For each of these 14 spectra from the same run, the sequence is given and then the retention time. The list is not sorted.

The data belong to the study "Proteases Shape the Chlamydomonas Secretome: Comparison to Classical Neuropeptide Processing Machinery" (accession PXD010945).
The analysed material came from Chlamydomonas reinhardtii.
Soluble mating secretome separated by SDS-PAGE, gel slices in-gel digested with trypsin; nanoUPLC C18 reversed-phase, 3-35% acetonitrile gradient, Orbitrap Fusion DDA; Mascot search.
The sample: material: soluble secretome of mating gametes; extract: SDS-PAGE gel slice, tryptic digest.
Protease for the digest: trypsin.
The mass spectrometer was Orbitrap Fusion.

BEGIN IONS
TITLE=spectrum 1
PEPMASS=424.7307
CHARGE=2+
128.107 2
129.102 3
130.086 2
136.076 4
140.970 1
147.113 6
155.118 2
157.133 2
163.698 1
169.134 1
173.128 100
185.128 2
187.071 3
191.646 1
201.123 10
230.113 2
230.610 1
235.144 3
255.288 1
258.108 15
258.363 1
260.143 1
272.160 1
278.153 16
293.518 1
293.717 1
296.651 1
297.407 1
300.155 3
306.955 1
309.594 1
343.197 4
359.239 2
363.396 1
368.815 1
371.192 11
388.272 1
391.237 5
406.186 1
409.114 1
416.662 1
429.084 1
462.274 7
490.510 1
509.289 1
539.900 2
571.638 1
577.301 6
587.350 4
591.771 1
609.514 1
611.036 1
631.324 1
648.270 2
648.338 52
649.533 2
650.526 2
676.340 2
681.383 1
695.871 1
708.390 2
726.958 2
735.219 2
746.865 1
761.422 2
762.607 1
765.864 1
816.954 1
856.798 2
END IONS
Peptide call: SLADALMK
Match probability: 0.99
Fragment matches:
ion	m/z
y1-H2O+	129.102
y1-NH3+	130.086
y1+	147.113
int(LA-CO)	157.133
a2+	173.128
int(LA)	185.128
int(AD)	187.071
b2+	201.123
int(ADA)	258.108
y2-H2O+	260.143
b3+	272.160
y2+	278.153
int(LAD)	300.155
int(LADA)	371.192
y3+	391.237
y4+	462.274
y5+	577.301
y6+	648.338
y7+	761.422
Retention time: 71.0 min

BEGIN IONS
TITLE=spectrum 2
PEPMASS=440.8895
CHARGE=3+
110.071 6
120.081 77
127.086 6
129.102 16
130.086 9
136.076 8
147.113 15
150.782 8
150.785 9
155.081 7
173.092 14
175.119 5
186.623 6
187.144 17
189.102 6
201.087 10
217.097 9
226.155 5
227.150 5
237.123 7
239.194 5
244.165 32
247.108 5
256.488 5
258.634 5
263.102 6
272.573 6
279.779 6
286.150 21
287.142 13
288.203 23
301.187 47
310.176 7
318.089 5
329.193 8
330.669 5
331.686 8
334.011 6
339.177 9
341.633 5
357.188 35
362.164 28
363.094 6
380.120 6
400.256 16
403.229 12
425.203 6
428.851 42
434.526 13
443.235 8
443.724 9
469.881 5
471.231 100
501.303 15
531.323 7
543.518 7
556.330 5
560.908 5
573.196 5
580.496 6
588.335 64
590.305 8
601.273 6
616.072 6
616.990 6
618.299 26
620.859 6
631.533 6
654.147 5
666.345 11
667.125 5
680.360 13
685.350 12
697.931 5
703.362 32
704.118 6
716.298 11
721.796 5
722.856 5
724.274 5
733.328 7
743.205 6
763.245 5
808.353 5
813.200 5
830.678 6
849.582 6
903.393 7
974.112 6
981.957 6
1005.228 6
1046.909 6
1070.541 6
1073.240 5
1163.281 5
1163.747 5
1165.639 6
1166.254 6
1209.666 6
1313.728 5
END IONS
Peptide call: REANFDSTVGPK
Match probability: 0.99
Fragment matches:
ion	m/z
Imm-F	120.081
int(GP-CO)	127.086
y1-H2O+	129.102
y1-NH3+	130.086
y1+	147.113
int(GP)	155.081
int(EA-CO)	173.092
int(EA)	201.087
y2-H2O+	226.155
y2+	244.165
int(FD)	263.102
b2+	286.150
y3+	301.187
a3+	329.193
b3-H2O+	339.177
b3+	357.188
y4+	400.256
a4+	443.235
b4+	471.231
y5+	501.303
y6+	588.335
a5+	590.305
b5-NH3+	601.273
b5+	618.299
y7-H2O+	685.350
y7+	703.362
b6-NH3+	716.298
b6+	733.328
b8-H2O+	903.393
Retention time: 36.2 min

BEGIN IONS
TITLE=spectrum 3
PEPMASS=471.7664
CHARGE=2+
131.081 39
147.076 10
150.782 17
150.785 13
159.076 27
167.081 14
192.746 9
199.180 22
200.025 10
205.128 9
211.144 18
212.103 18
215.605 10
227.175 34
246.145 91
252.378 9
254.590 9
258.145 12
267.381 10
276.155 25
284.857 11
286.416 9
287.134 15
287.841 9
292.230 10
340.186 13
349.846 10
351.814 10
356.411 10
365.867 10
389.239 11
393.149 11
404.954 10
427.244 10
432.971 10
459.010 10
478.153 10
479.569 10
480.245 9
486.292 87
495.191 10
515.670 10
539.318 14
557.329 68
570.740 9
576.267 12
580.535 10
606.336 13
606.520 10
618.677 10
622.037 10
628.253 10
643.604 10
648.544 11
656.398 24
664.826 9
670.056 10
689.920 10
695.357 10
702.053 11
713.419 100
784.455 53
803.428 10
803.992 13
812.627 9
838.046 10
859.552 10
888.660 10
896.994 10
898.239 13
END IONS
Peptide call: ASAGVAPLEK
Match probability: 0.99
Fragment matches:
ion	m/z
a2+	131.081
b2+	159.076
int(PL)	211.144
b3-H2O+	212.103
y2-H2O+	258.145
y2+	276.155
b4+	287.134
int(PLE)	340.186
y3+	389.239
y9-H2O++	427.244
y4+	486.292
y5-H2O+	539.318
y5+	557.329
y6+	656.398
y7+	713.419
y8+	784.455
Retention time: 36.8 min

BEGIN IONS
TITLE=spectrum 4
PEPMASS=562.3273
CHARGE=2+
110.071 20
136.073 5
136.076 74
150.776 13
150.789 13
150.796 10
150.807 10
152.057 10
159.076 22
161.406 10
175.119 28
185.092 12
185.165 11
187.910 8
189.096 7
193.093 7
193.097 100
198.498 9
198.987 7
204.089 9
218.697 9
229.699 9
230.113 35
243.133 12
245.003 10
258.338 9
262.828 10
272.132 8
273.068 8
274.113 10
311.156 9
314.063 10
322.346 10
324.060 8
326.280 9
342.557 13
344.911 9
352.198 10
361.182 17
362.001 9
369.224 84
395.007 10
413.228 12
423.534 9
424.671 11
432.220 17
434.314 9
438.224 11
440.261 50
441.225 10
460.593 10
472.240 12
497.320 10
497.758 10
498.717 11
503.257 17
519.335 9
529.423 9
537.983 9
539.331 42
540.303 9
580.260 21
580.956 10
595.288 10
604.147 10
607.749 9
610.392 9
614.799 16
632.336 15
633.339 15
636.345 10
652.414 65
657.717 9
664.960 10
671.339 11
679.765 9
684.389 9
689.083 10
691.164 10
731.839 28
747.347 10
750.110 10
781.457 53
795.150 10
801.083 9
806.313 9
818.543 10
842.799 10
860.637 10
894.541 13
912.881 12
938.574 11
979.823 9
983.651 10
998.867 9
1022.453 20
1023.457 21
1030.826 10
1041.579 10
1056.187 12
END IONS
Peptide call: SAALELVAPPR
Match probability: 0.99
Fragment matches:
ion	m/z
b2+	159.076
y1+	175.119
b3+	230.113
y3-NH3+	352.198
y3+	369.224
y4+	440.261
b5+	472.240
y5+	539.331
y6+	652.414
b7+	684.389
y7+	781.457
y8+	894.541
Retention time: 74.2 min

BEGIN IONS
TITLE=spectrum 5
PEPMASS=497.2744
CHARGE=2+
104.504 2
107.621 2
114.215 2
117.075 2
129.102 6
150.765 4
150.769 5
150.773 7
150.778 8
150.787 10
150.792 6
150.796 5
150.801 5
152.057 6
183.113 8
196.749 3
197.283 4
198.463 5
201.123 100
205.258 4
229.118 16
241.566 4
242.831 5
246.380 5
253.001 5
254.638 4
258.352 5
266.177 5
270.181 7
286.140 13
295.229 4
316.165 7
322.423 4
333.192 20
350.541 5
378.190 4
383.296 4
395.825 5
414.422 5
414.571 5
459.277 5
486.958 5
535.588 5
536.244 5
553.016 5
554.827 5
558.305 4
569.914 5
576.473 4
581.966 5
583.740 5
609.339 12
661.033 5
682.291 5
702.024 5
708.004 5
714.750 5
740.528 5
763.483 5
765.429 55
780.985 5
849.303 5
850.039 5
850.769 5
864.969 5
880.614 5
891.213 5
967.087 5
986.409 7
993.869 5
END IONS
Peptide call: DLGVLYWK
Match probability: 0.90
Fragment matches:
ion	m/z
y1-H2O+	129.102
a2+	201.123
b2+	229.118
int(LGV)	270.181
b3+	286.140
y2-NH3+	316.165
y2+	333.192
y4+	609.339
y6+	765.429
Retention time: 98.4 min

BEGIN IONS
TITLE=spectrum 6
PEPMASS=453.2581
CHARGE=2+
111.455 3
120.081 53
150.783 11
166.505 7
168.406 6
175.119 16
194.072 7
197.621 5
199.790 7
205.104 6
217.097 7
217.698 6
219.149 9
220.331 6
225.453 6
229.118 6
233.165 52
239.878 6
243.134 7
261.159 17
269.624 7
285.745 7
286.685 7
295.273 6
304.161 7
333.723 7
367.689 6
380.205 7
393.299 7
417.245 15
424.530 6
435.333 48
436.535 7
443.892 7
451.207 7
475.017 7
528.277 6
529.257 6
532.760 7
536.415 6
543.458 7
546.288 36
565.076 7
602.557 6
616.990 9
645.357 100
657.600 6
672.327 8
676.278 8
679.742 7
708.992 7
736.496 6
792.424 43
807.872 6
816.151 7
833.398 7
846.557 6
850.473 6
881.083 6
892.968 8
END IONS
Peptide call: IFVEIER
Match probability: 0.99
Fragment matches:
ion	m/z
Imm-F	120.081
y1+	175.119
int(VE)	229.118
a2+	233.165
int(EI)	243.134
b2+	261.159
y2+	304.161
y3+	417.245
y4-H2O+	528.277
y4-NH3+	529.257
y4+	546.288
y5+	645.357
y6+	792.424
Retention time: 68.2 min

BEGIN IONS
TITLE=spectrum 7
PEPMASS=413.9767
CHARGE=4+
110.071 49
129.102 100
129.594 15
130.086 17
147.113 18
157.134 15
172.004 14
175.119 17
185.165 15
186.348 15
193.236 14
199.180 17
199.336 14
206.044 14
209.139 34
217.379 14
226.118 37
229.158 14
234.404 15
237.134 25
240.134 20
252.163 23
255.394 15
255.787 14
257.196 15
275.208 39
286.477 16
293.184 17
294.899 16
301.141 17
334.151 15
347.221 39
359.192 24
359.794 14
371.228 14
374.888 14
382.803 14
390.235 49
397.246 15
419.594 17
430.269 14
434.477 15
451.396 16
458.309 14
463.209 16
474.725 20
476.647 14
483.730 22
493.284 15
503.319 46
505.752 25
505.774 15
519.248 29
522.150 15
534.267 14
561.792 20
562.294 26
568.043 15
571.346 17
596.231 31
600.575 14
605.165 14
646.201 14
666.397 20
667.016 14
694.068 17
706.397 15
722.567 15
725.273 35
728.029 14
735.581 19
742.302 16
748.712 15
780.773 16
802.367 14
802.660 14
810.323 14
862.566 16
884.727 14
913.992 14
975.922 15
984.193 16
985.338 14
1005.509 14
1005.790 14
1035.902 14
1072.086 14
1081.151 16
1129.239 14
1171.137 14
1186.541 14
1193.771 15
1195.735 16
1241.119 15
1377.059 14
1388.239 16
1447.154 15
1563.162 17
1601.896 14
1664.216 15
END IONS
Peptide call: HVDEDEKLALLDKK
Match probability: 0.99
Fragment matches:
ion	m/z
Imm-H	110.071
y1-H2O+	129.102
y2-NH3++	129.594
y1-NH3+	130.086
y1+	147.113
a2+	209.139
b2+	237.134
y4++	252.163
y2-H2O+	257.196
y2+	275.208
b3-H2O+	334.151
int(EKL)	371.228
y3+	390.235
b8-H2O++	474.725
b8++	483.730
y4+	503.319
b9++	519.248
b5+	596.231
b6+	725.273
Retention time: 50.1 min

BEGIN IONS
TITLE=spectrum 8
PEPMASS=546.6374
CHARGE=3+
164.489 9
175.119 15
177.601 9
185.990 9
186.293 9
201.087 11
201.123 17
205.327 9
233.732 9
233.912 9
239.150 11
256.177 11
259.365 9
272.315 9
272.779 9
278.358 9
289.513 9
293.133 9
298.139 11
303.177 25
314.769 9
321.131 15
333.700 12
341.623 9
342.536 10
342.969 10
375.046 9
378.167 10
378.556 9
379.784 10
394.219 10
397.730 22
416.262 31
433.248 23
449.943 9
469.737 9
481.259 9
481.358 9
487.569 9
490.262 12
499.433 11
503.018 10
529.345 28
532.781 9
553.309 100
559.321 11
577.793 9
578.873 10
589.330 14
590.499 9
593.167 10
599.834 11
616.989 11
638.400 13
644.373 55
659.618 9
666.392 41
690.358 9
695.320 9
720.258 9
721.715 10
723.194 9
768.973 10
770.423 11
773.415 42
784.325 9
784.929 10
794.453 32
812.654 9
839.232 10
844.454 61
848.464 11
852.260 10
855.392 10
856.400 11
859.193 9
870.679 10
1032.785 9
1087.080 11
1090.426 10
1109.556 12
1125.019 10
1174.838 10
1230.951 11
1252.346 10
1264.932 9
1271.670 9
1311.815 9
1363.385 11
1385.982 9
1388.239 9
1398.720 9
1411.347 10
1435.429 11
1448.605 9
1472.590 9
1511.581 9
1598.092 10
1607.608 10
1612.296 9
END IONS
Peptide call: VRPAELQAEDLIQR
Match probability: 0.99
Fragment matches:
ion	m/z
y1+	175.119
b2-NH3+	239.150
b2+	256.177
int(PAE)	298.139
y2+	303.177
b6++	333.700
b7++	397.730
y3+	416.262
b8++	433.248
y4+	529.345
b5+	553.309
a6+	638.400
y5+	644.373
b6+	666.392
y6+	773.415
b7+	794.453
y7+	844.454
b8-NH3+	848.464
b10+	1109.556
Retention time: 71.7 min

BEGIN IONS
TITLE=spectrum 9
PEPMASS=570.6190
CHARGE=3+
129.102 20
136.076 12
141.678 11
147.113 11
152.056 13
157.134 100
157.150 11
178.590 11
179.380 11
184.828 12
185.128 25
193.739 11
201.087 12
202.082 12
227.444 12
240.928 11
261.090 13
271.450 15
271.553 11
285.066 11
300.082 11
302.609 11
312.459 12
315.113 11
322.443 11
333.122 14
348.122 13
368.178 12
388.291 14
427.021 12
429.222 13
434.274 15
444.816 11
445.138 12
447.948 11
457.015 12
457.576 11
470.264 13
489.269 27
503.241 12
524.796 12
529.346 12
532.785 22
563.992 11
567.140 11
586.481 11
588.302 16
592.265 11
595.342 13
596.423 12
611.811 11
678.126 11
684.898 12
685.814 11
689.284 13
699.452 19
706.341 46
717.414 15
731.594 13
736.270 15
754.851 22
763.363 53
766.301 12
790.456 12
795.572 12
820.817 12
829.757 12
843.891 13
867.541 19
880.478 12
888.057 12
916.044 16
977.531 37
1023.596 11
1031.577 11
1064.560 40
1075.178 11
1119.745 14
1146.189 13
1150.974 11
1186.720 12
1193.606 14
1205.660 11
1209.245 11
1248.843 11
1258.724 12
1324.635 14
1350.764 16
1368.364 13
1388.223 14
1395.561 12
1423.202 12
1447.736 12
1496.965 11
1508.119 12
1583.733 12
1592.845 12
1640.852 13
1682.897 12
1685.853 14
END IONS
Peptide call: ALNSMESPYAEELKK
Match probability: 0.99
Fragment matches:
ion	m/z
y1-H2O+	129.102
Imm-Y	136.076
y1+	147.113
a2+	157.134
b2+	185.128
int(NSM-H2O)	315.113
int(NSM)	333.122
int(SME)	348.122
y3+	388.291
y8++	489.269
y9++	532.785
y10-H2O++	588.302
y12++	706.341
y6+	717.414
y13-NH3++	754.851
y13++	763.363
y7+	880.478
y8+	977.531
y9+	1064.560
y10+	1193.606
y11+	1324.635
Retention time: 64.1 min

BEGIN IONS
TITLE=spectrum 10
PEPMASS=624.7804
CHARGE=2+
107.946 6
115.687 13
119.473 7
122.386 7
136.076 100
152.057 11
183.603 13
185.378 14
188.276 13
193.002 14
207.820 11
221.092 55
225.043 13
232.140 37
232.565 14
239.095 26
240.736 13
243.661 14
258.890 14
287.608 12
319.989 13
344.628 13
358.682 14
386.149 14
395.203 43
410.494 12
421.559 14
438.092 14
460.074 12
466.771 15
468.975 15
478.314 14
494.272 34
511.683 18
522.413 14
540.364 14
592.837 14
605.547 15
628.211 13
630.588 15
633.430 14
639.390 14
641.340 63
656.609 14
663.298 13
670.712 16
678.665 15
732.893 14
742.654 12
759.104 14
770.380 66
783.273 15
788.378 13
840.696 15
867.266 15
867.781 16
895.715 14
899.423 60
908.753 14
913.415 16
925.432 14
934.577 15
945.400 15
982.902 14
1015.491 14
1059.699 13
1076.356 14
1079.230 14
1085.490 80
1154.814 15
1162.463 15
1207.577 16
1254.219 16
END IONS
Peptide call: YGEEEFVYGR
Match probability: 0.99
Fragment matches:
ion	m/z
Imm-Y	136.076
b2+	221.092
y2+	232.140
y3+	395.203
y4+	494.272
y5+	641.340
y6+	770.380
y7+	899.423
y9+	1085.490
Retention time: 63.3 min

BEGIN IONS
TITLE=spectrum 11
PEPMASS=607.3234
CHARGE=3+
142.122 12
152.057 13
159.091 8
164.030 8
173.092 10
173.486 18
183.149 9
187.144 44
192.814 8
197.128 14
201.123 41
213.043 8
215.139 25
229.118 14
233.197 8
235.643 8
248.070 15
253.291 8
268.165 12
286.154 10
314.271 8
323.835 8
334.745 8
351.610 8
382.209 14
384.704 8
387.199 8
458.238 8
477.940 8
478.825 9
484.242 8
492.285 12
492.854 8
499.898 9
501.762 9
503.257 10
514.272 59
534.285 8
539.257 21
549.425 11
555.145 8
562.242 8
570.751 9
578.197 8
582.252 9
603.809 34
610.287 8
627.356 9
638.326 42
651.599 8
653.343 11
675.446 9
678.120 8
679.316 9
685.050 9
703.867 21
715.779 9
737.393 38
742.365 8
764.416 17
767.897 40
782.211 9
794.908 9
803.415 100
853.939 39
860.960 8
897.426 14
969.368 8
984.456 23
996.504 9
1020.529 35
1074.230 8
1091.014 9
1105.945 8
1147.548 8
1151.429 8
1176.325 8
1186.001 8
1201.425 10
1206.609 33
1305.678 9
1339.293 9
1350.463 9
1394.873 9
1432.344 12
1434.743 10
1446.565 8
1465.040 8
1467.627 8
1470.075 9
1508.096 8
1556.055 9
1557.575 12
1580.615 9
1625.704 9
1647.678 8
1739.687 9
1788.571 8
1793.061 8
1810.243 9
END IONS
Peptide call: ITAGATVWGAQHLPQNR
Match probability: 0.99
Fragment matches:
ion	m/z
Imm-W	159.091
a2+	187.144
b2-H2O+	197.128
b2+	215.139
b3-H2O+	268.165
int(TVW)	387.199
int(ATVW)	458.238
y4+	514.272
y10++	603.809
y5+	627.356
y11++	653.343
y12++	703.867
y6+	764.416
y14++	767.897
y15-NH3++	794.908
y15++	803.415
y16++	853.939
y9+	1020.529
y10+	1206.609
y11+	1305.678
Retention time: 67.4 min

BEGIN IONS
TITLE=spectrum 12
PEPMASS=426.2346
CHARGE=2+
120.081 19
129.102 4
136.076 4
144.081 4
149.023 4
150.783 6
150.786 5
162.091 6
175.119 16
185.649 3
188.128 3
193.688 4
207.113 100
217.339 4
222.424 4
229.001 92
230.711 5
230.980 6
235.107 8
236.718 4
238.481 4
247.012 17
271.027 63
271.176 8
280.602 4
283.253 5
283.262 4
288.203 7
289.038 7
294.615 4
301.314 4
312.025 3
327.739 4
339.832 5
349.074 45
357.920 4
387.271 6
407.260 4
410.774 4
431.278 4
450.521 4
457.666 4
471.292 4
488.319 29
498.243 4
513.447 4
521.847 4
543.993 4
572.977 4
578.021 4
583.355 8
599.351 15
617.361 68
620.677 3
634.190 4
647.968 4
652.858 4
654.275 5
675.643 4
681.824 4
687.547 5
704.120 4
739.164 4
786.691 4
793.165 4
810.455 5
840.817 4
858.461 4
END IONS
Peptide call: SFETVLR
Match probability: 0.99
Fragment matches:
ion	m/z
Imm-F	120.081
y1+	175.119
a2+	207.113
b2+	235.107
y2-NH3+	271.176
y2+	288.203
y3+	387.271
y4-NH3+	471.292
y4+	488.319
y5-H2O+	599.351
y5+	617.361
Retention time: 62.9 min

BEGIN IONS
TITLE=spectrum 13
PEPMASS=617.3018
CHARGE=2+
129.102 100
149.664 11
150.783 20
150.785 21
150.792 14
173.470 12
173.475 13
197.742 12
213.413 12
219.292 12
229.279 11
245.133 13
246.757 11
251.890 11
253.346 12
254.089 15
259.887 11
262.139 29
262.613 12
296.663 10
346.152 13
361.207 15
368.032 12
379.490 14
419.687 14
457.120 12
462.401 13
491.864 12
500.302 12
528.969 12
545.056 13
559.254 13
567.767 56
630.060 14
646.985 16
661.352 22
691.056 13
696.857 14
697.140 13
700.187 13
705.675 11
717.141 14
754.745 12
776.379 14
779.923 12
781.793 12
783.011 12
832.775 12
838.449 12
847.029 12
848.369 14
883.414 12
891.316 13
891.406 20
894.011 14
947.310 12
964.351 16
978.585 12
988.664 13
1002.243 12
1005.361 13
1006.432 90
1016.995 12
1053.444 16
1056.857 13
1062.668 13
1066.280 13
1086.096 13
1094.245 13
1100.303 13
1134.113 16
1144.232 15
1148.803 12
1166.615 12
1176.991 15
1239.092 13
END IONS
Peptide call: VKDDDGTAAVDK
Match probability: 0.99
Fragment matches:
ion	m/z
y1-H2O+	129.102
y2+	262.139
y3+	361.207
y11-NH3++	559.254
y11++	567.767
y7+	661.352
y8+	776.379
y9+	891.406
y10+	1006.432
Retention time: 15.5 min

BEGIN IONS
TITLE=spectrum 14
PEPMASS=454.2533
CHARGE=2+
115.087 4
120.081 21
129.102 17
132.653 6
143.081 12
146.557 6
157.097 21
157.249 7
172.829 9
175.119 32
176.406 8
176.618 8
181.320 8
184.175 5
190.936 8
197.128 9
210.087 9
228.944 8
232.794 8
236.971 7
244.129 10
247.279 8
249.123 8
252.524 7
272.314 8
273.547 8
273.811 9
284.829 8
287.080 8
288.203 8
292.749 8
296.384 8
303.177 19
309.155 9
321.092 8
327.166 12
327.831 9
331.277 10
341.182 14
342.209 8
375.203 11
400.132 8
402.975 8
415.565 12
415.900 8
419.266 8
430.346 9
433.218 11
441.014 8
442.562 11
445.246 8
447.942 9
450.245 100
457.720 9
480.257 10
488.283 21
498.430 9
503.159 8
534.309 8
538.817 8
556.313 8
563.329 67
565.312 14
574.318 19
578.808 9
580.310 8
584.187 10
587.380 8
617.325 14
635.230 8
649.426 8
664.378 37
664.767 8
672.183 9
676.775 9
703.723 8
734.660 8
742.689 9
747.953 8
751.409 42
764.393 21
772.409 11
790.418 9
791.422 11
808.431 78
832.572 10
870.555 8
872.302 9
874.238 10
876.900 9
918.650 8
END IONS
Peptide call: VGSTIFGAR
Match probability: 0.99
Fragment matches:
ion	m/z
Imm-F	120.081
a2+	129.102
b2+	157.097
y1+	175.119
b3+	244.129
y3+	303.177
b4-H2O+	327.166
y4-NH3+	433.218
prec-H2O++	445.246
y4+	450.245
y5+	563.329
y6+	664.378
y7+	751.409
y8-H2O+	790.418
y8+	808.431
Retention time: 56.7 min